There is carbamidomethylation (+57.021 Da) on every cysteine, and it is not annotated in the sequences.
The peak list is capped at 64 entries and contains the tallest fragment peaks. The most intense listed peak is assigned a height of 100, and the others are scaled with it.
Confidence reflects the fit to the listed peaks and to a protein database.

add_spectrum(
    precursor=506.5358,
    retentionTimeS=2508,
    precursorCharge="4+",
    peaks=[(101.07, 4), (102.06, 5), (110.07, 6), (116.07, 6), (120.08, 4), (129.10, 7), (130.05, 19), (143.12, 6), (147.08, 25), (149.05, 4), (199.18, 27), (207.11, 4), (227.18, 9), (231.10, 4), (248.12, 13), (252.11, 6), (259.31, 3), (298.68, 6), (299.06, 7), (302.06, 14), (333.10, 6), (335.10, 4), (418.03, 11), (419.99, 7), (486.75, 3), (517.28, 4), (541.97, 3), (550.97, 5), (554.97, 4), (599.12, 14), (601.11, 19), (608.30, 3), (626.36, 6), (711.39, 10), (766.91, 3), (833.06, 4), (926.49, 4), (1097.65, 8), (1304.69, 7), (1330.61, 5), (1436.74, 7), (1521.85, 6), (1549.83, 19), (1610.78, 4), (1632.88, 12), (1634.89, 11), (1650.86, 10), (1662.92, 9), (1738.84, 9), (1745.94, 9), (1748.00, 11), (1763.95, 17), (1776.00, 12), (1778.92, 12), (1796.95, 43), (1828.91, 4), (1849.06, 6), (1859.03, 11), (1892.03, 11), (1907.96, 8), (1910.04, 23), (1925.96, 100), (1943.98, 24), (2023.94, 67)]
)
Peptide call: LLAQRGKKSDWKHNITQ
Estimated probability: 85%
Modifications: none
Calculated monoisotopic mass: 2022.1123 Da
Matched intensity: 35%
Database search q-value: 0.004
Taxon: Mus musculus
Fragment assignments: imm. Q (101.07); imm. H (110.07); y1-NH3 (130.05); y1 (147.08); a2 (199.18); b2 (227.18); y2-NH3 (231.10); y2 (248.12); b14(3+) (554.97); b16(3+) (626.36); y7 (926.49); b10 (1097.65); b14 (1662.92); a15 (1748.00); b15 (1776.00); y15-H2O (1778.92); y15 (1796.95); b16-H2O (1859.03); y16-H2O (1892.03); y16 (1910.04)

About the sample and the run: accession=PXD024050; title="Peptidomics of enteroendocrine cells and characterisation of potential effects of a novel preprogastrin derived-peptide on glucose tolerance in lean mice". The sample comes from Mus musculus. Protease treatment was omitted before the peptides were measured. Spectrometer: Q Exactive.